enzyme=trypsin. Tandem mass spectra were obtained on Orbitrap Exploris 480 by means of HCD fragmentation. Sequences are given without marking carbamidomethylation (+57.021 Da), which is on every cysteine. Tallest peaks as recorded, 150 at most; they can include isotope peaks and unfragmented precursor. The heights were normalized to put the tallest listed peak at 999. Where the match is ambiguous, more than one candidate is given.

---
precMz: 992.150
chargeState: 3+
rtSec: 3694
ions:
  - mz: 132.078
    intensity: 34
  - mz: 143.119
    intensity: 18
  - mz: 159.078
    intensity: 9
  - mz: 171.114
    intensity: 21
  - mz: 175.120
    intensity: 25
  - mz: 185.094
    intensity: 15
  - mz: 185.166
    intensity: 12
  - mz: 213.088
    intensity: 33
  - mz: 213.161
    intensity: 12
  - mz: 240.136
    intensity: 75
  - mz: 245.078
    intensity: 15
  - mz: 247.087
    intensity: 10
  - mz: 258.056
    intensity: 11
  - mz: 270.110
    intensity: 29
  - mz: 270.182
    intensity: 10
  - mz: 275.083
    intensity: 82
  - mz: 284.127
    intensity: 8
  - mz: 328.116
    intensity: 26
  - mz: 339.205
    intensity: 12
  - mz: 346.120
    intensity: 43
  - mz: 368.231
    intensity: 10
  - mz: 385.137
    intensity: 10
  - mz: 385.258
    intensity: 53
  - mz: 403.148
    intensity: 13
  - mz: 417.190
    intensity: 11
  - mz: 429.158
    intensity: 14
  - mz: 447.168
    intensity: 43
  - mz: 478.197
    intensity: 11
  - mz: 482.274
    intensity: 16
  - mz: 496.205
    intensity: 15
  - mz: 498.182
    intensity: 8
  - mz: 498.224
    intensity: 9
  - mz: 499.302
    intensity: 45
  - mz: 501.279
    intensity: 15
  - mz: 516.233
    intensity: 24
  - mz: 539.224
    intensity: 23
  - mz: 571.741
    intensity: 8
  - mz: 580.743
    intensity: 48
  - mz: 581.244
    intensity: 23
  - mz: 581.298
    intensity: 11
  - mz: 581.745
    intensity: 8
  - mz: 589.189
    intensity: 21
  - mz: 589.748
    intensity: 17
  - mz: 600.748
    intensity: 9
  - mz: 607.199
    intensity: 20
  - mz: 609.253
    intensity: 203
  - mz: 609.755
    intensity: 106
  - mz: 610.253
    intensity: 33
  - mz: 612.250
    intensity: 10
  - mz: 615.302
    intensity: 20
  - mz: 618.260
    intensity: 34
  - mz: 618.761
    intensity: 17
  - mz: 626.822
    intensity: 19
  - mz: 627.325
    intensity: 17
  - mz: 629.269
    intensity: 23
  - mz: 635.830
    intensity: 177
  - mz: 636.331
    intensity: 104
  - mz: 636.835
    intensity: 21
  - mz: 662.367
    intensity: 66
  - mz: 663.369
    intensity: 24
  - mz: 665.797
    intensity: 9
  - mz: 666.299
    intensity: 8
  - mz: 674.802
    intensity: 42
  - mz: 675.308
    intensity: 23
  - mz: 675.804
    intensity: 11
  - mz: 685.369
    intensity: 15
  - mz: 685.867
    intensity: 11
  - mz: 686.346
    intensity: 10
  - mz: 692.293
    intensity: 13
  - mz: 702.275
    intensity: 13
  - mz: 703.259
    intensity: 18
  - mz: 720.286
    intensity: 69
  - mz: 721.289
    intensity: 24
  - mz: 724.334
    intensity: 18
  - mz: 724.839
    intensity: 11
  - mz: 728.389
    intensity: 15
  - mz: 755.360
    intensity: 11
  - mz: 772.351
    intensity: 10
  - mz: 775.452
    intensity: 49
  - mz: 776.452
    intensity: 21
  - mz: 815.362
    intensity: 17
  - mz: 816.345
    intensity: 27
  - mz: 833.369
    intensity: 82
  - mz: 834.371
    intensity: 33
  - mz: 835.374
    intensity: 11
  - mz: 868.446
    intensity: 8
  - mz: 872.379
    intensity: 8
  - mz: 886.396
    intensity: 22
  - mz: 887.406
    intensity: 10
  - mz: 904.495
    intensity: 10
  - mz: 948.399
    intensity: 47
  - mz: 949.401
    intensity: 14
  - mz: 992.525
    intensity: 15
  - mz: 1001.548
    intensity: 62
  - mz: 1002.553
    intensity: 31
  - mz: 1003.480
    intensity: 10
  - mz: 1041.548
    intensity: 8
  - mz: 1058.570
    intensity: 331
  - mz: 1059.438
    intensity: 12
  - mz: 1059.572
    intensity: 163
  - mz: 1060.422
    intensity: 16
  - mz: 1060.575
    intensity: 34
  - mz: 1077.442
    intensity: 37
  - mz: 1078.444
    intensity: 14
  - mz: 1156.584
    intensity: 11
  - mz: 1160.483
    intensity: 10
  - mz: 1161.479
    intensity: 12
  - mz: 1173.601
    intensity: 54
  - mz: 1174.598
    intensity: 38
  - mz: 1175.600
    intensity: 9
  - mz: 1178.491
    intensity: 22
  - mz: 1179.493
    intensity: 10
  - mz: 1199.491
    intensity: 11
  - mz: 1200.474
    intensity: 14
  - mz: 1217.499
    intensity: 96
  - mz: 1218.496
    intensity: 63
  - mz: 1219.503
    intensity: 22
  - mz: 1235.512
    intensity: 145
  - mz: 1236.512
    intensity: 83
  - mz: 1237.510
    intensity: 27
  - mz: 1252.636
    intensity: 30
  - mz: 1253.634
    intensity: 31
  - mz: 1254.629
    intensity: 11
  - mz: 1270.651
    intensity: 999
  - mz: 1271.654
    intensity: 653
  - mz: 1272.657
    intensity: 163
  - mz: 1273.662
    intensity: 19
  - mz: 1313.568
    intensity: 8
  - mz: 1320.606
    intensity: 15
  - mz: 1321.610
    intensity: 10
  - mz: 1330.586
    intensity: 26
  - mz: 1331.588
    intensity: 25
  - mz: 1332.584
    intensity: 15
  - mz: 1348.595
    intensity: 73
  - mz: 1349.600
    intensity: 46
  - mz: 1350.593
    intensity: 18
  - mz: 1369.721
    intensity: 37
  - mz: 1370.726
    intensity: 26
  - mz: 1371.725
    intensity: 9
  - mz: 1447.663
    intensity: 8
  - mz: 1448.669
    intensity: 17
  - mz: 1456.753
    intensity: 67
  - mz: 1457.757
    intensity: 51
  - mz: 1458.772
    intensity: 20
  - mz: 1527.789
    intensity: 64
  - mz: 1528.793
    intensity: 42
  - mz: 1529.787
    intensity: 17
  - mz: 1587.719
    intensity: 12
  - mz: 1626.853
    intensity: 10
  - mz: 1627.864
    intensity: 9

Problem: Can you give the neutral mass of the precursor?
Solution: 2973.428 Da [(m/z − 1.00728) × 3].

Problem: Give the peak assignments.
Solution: [(175.120, "y1 +R"), (385.258, "y3 +PI"), (499.302, "y4 +N"), (662.367, "y5 +Y"), (775.452, "y6 +L"), (904.495, "y7 +E"), (1001.548, "y8 +P"), (501.279, "y8^2"), (1058.570, "y9 +G"), (1173.601, "y10 +D"), (1270.651, "y11 +P"), (635.830, "y11^2"), (1369.721, "y12 +V"), (685.369, "y12^2"), (1456.753, "y13 +S"), (1527.789, "y14 +A"), (1626.853, "y15 +V"), (275.083, "b2 +NC"), (346.120, "b3 +A"), (447.168, "b4 +T"), (607.199, "b5 +C"), (720.286, "b6 +I"), (833.369, "b7 +I"), (948.399, "b8 +D"), (1077.442, "b9 +E"), (1178.491, "b10 +T"), (1235.512, "b11 +G"), (1348.595, "b12 +L"), (1447.663, "b13 +V"), (368.231, "y3-NH3"), (482.274, "y4-NH3"), (1041.548, "y9-NH3"), (1252.636, "y11-H2O"), (1253.634, "y11-NH3"), (626.822, "y11-H2O^2"), (258.056, "b2-NH3"), (429.158, "b4-H2O"), (589.189, "b5-H2O"), (702.275, "b6-H2O"), (703.259, "b6-NH3"), (815.362, "b7-H2O"), (816.345, "b7-NH3"), (1059.438, "b9-H2O"), (1060.422, "b9-NH3"), (1160.483, "b10-H2O"), (1217.499, "b11-H2O"), (1330.586, "b12-H2O"), (1587.719, "b15-H2O"), (247.087, "a2"), (692.293, "a6"), (1320.606, "a12"), (143.119, "internal GL-CO"), (159.078, "internal TG"), (171.114, "internal GL"), (185.094, "internal PD-CO"), (185.166, "internal LV-CO"), (213.088, "internal PD"), (213.161, "internal LV"), (245.078, "internal DE"), (270.110, "internal PDG"), (270.182, "internal GLV"), (284.127, "internal GPE"), (403.148, "internal DETG"), (496.205, "internal PDGPE"), (627.325, "y11-H2O^2 M+1"), (636.331, "y11^2 M+1"), (636.835, "y11^2 M+2"), (663.369, "y5 M+1"), (685.867, "y12^2 M+1"), (721.289, "b6 M+1"), (776.452, "y6 M+1"), (834.371, "b7 M+1"), (835.374, "b7 M+2"), (949.401, "b8 M+1"), (1002.553, "y8 M+1"), (1059.572, "y9 M+1"), (1060.575, "y9 M+2"), (1078.444, "b9 M+1"), (1161.479, "b10-H2O M+1"), (1174.598, "y10 M+1"), (1175.600, "y10 M+2"), (1179.493, "b10 M+1"), (1218.496, "b11-H2O M+1"), (1219.503, "b11-H2O M+2"), (1236.512, "b11 M+1"), (1237.510, "b11 M+2"), (1254.629, "y11-NH3 M+1"), (1271.654, "y11 M+1"), (1272.657, "y11 M+2"), (1273.662, "y11 M+3"), (1321.610, "a12 M+1"), (1331.588, "b12-H2O M+1"), (1332.584, "b12-H2O M+2"), (1349.600, "b12 M+1"), (1350.593, "b12 M+2"), (1370.726, "y12 M+1"), (1371.725, "y12 M+2"), (1457.757, "y13 M+1"), (1458.772, "y13 M+2"), (1528.793, "y14 M+1"), (1529.787, "y14 M+2"), (1627.864, "y15 M+1")]

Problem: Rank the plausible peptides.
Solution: NCATCIIDETGLVASVPDGPELYNPIR (0.99)